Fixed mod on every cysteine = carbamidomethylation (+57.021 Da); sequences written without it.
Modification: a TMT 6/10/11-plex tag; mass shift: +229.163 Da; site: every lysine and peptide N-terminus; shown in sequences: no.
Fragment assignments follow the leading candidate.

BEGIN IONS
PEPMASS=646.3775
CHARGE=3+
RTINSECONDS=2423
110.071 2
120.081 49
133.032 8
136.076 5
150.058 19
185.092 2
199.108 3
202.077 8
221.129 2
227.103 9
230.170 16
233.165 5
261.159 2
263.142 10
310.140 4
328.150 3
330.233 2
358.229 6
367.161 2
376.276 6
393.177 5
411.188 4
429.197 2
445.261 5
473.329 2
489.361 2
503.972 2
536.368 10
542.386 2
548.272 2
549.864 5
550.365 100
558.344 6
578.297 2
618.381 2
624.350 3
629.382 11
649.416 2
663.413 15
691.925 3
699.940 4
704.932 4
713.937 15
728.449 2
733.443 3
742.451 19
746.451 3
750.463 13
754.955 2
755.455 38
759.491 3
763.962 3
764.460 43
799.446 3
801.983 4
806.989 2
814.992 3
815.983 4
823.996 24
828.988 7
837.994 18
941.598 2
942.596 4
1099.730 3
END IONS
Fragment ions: 150.058 -> y(1) +M; 263.142 -> y(2) +I; 358.229 -> b(1) +Q; 445.261 -> b(2) +S; 558.344 -> b(3) +L; 629.382 -> b(4) +A; 1099.730 -> b(6) +LK; 550.365 -> b(6)^2+; 663.413 -> b(8)^2+ +PE; 713.937 -> b(9)^2+ +T; 764.460 -> b(10)^2+ +T; 837.994 -> b(11)^2+ +F; 704.932 -> b(9)-H2O^2+; 755.455 -> b(10)-H2O^2+; 828.988 -> b(11)-H2O^2+; 330.233 -> a(1); 199.108 -> int. PE-CO; 227.103 -> int. PE; 233.165 -> int. FI-CO; 261.159 -> int. FI; 310.140 -> int. PET-H2O; 328.150 -> int. PET; 429.197 -> int. PETT; 542.386 -> int. ALK; 120.081 -> Imm-F; 230.170 -> tag ion
Peptide call: QSLALKPETTFIM - 99%
Mods: only the fixed ones | Chemical formula: C83[13C]8H151N17[15N]2O24S | Monoisotopic mass: 1936.1109 Da | Intensity explained: 69% | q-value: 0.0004 | Protein: Sigma-54-dependent Fis family transcriptional regulator (EU348_21545, A0A411DTI8) | Protein positions: 68-80 | Measured neutral mass: 1936.111 Da | Specificity: one end was not made by the enzyme | Residues the ladder does not order: L5-K6, P7-E8

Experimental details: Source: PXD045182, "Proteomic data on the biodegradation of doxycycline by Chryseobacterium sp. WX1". Organism of origin: Chryseobacterium sp. P567. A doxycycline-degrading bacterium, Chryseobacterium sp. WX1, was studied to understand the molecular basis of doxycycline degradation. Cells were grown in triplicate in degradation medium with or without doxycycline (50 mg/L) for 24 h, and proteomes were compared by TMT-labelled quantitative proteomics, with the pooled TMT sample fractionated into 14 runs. Conditions of this sample: strain: WX1; material: cells; time: 24 h; medium: doxycycline degradation medium. The proteins underwent trypsin digestion. Spectra from Orbitrap Exploris 480, fragmentation method HCD.